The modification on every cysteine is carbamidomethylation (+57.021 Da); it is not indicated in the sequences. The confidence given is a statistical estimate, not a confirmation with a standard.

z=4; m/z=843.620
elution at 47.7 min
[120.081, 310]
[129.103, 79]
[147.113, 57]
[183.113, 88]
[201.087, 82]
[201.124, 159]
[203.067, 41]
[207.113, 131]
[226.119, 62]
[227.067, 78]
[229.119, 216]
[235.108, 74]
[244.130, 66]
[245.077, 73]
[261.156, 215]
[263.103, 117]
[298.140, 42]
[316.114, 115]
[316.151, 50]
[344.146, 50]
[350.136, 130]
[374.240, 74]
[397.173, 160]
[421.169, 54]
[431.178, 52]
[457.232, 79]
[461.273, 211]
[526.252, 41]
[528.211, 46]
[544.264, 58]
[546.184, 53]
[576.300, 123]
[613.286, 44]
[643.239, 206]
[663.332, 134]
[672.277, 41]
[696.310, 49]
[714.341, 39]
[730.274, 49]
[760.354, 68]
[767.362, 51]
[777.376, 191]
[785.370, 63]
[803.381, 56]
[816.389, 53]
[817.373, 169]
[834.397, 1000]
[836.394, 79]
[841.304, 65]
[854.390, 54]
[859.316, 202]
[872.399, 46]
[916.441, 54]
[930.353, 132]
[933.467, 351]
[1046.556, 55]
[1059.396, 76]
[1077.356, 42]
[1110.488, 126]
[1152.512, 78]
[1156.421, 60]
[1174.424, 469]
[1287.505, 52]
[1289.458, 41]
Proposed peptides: {"LDLDSSTASFDPPSDMDSEAEDLVGNSDSLNK": "highly likely"}
PTMs: none | Formula: C138H215N35O61S | Calculated mass: 3370.4518 Da | Matched intensity: 77% | Protein: Golgin subfamily A member 4 (GOLGA4, Q13439) | Location: 105-136 | Measured neutral mass: 3370.451 Da | Order taken from the database: L1-D2, L3-D4, S6-A8, S9-D11, P12-D22
What each peak is:
147.11 y1
261.16 y2
374.24 y3
461.27 y4
576.30 y5
663.33 y6
777.38 y7
834.40 y8
933.47 y9
1046.56 y10
1110.49 y21^2
229.12 b2
457.23 b4
544.26 b5
803.38 b8
1152.51 b11
129.10 y1-18
244.13 y2-17
760.35 y7-17
816.39 y8-18
817.37 y8-17
916.44 y9-17
526.25 b5-18
613.29 b6-18
785.37 b8-18
872.40 b9-18
201.12 a2
201.09 int EA
203.07 int DS
207.11 int SF-28
227.07 int ED-18
235.11 int SF
245.08 int ED
263.10 int FD
298.14 int LDS-18
316.11 int AED
316.15 int LDS
344.15 int DLD
350.14 int SFD
397.17 int DPPS
431.18 int DLDS
528.21 int PPSDM
546.18 int PSDMD
643.24 int PPSDMD
120.08 imm(F)

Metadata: Sampled organism(s): Homo sapiens. Protease used: trypsin. Fragmentation was done with HCD.